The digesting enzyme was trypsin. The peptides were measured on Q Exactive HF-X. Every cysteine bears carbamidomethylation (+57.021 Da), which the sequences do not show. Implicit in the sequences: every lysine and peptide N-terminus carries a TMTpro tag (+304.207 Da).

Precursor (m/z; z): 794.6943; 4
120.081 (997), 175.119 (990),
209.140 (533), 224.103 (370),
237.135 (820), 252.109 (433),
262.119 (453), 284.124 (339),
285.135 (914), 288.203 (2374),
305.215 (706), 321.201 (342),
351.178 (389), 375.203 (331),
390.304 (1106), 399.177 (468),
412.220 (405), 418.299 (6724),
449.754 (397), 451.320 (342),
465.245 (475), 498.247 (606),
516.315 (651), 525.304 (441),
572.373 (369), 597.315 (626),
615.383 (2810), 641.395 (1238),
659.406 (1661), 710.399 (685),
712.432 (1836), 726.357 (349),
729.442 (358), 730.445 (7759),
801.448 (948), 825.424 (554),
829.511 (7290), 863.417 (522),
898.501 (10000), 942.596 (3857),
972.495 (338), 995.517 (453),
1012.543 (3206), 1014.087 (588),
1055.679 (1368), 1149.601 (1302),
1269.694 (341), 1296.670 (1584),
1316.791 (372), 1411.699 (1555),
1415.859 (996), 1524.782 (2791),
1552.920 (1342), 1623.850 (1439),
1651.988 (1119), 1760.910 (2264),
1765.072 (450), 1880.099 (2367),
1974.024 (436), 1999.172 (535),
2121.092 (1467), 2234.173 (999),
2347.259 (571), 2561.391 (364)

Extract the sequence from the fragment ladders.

The precursor at m/z 794.6943 with charge 4+ has a neutral mass of 3174.748 Da.

The y ions, taken from the C-terminus, build up from water plus a proton (19.018):
y1 175.119: +156.101 = R
y2 288.203: +113.084 = L/I
y4 516.315: +228.112 = possibly D + L/I, or E + V, or M + P
y5 615.383: +99.068 = V
y 801.448: +186.065 = possibly W, or A + D, or E + G
y 898.501: +97.053 = P
y 1012.543: +114.042 = N
y 1149.601: +137.058 = H
y 1296.670: +147.069 = F
y 1411.699: +115.029 = D
y 1524.782: +113.083 = L/I
y 1623.850: +99.068 = V
y 1760.910: +137.060 = H
y 1974.024: +213.114 = possibly G + R, or N + V
y 2121.092: +147.068 = F
y 2234.173: +113.081 = L/I
y 2347.259: +113.086 = L/I
Step from the last y ion to MH+: 828.50 = residues left unassigned

b ladder (N-terminus first), start = proton (1.007):
b1 418.299: +417.292 = L/I with the terminal +304.21
b3 572.373: +154.074 = possibly G + P
b4 659.406: +87.033 = S
b5 730.445: +71.039 = A
b6 829.511: +99.066 = V
b7 942.596: +113.085 = L/I
b8 1055.679: +113.083 = L/I
b10 1316.791: +261.112 = possibly F + N
b11 1415.859: +99.068 = V
b12 1552.920: +137.061 = H
b13 1651.988: +99.068 = V
b14 1765.072: +113.084 = L/I
b15 1880.099: +115.027 = D
b 2561.391: +681.292 = residues left unassigned

Between the cleavages of b 1316.791 and y 1974.024, by the precursor mass: 114.05 = N

So far the sequence reads L(154.074 Da)SAVLLFNVHVLDFHNP(186.065 Da)V(228.112 Da)LR, with masses in place of the unread parts. Leu and Ile weigh the same, so both are written L.

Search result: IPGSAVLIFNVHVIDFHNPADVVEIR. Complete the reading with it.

The gap of 154.074 is PG, calculated 154.074.
The gap of 186.065 is AD, calculated 186.064.
The gap of 228.112 is VE, calculated 228.111.
Calculated mass 3174.751 Da; observed 3174.748 Da.

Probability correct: 99%
Fragment ions:
y8	898.501
b5	730.445
b6	829.511
b1	418.299
b7	942.596
y9	1012.543
y5	615.383
y13	1524.782
y2	288.203
b15	1880.099
y15	1760.910
b5-H2O	712.432
b4	659.406
y11	1296.670
y12	1411.699
y18	2121.092
y14	1623.850
b8	1055.679
b12	1552.920
y10	1149.601
b4-H2O	641.395
b13	1651.988
a1	390.304
y19	2234.173
Imm-F	120.081
b11	1415.859
y1	175.119
y7	801.448
int(FH)	285.135
int(VH)	237.135
intact tag	305.215
y4	516.315
int(FNVH)	498.247
b16^2+	1014.087
y20	2347.259
int(VH-CO)	209.140
int(HVID)	465.245
int(FHN)	399.177
int(FN)	262.119
y9-NH3	995.517
b14	1765.072
int(PGSAVL)	525.304
y17	1974.024
int(HN)	252.109
int(PGSAV)	412.220
y8^2+	449.754
int(NVH)	351.178
b10	1316.791
b3	572.373
b21	2561.391
int(PAD)	284.124
int(IFN)	375.203